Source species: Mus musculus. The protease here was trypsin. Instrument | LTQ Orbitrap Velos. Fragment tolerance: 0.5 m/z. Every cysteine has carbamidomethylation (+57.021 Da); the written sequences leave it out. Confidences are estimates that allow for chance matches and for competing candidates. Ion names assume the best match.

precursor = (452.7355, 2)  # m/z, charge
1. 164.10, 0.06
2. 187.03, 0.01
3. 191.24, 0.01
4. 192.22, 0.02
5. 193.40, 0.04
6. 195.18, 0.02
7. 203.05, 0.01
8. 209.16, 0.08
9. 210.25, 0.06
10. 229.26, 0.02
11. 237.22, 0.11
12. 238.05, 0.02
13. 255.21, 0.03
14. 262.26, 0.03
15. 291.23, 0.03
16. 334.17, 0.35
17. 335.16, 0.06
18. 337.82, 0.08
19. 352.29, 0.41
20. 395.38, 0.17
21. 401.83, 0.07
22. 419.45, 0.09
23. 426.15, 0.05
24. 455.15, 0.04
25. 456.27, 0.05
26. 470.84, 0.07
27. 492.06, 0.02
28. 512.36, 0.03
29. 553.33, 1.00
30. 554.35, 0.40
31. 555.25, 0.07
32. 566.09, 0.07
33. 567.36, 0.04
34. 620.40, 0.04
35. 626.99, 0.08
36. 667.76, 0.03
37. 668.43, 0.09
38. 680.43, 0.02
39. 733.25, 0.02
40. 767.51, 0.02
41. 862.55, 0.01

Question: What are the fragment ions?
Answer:
m/z 209.16: a2
m/z 237.22: b2
m/z 255.21: y2-NH3
m/z 334.17: b3-H2O
m/z 352.29: b3
m/z 456.27: y4
m/z 553.33: y5
m/z 554.35: y5 13C
m/z 668.43: y6
m/z 767.51: y7

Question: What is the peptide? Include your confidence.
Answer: HVDPPSPR
Conf.: 0.98
Next best: none found

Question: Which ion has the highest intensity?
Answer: m/z 553.33 is labelled y5, which refers to the last 5 residues (PPSPR), charge 1+.

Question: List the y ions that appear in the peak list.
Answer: y4, y5, y6 and y7.

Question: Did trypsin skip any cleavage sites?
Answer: No, none.